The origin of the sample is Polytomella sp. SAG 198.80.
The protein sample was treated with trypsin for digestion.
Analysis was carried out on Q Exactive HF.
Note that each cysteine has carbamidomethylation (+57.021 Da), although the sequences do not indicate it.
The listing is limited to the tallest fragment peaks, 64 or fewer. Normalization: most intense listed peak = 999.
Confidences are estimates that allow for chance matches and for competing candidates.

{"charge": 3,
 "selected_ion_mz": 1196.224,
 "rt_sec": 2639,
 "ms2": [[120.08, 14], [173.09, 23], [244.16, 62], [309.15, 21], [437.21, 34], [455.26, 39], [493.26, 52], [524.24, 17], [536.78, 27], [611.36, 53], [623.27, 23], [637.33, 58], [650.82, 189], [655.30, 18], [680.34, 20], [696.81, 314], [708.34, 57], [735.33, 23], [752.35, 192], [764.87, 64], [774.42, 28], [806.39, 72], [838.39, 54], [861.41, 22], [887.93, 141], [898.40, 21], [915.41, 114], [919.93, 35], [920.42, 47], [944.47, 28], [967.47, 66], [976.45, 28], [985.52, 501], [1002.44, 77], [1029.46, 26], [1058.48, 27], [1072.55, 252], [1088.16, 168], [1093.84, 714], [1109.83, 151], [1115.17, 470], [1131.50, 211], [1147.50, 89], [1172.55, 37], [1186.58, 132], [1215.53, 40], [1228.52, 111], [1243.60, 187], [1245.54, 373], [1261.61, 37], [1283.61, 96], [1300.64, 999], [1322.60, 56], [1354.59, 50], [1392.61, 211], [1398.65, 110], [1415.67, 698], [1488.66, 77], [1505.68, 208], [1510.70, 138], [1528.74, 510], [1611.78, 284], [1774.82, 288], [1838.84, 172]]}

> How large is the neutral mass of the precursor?
Result 3585.650 Da; calc: (m/z − 1.00728) × 3.

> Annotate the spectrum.
455.26 is y4, 611.36 is y5, 774.42 is y6, 985.52 is y8, 493.26 is y8++, 1072.55 is y9, 536.78 is y9++, 1186.58 is y10, 1243.60 is y11, 1300.64 is y12, 650.82 is y12++, 1415.67 is y13, 708.34 is y13++, 1528.74 is y14, 764.87 is y14++, 838.39 is y15++, 1838.84 is y16, 919.93 is y16++, 976.45 is y17++, 1115.17 is y29+++, 173.09 is b2, 680.34 is b7, 1488.66 is b14, 1283.61 is y12-NH3, 1398.65 is y13-NH3, 1611.78 is y15-CH4SO, 887.93 is y16-CH4SO++, 944.47 is y17-CH4SO++, 967.47 is y17-H2O++, 309.15 is internal-PPN, 437.21 is internal-PPNQ, 524.24 is internal-PPNQS, 637.33 is internal-PPNQSL, 655.30 is internal-PNQSLD, 120.08 is imm. F

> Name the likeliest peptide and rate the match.
TAAPPNQSLDYSENFLYM(ox)LDGGNSPNYRPNPK, very high, 99%